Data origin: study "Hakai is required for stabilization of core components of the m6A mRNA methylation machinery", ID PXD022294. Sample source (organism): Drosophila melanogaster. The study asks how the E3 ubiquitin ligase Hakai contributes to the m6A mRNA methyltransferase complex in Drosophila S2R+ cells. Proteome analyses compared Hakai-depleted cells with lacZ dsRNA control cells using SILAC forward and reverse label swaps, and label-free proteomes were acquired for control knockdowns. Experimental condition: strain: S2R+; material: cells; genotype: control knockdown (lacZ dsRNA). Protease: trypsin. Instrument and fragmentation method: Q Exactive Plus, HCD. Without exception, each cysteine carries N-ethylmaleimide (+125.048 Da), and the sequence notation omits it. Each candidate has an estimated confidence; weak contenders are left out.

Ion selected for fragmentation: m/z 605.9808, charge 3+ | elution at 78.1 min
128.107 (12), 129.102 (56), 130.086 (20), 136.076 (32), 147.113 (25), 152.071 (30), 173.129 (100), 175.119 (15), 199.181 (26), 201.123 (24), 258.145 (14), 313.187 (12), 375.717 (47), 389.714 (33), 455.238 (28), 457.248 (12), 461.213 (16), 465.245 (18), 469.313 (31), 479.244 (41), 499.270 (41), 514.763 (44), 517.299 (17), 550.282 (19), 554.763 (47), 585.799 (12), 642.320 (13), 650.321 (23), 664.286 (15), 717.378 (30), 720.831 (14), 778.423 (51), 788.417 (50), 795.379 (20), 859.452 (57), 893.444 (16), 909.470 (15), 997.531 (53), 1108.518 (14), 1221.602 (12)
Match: not identified
Observed mass: 1814.921 Da